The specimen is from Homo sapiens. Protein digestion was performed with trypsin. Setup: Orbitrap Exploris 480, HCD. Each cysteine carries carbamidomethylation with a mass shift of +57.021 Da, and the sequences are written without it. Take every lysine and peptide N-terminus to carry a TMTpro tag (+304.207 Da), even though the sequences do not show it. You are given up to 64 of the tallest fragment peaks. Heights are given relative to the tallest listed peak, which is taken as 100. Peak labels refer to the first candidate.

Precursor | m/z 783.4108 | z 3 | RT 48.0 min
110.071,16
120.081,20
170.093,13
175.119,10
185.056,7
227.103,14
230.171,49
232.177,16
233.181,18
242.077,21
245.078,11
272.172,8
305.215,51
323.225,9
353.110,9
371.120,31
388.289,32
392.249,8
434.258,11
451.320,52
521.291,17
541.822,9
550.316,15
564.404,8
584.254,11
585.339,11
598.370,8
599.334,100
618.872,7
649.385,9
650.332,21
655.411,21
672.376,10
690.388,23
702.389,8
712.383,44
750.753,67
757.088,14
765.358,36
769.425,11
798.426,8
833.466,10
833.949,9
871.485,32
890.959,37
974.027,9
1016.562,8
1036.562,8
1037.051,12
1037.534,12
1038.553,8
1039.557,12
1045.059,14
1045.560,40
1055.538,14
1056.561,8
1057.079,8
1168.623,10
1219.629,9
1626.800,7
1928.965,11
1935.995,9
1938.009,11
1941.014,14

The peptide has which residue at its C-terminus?
K (lysine).

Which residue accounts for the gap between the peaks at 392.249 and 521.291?
The observed gap, 129.042, agrees with the residue mass of glutamate (E), 129.043.

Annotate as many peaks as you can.
451.320 y1; 655.411 y3; 871.485 y5; 392.249 b1; 521.291 b2; 650.332 b3; 541.822 b4^2; 598.370 b5^2; 1055.538 y7-98; 1168.623 y8-98; 690.388 b7-98^2; 798.426 b9-98^2; 750.753 prec-98^3; 120.081 Imm-F; 305.215 whole tag

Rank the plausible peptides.
- SEEKIS[+79.9663]DSEGFK	0.99

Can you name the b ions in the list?
b1, b2, b3, b4 and b5.

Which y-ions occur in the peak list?
y1, y3 and y5.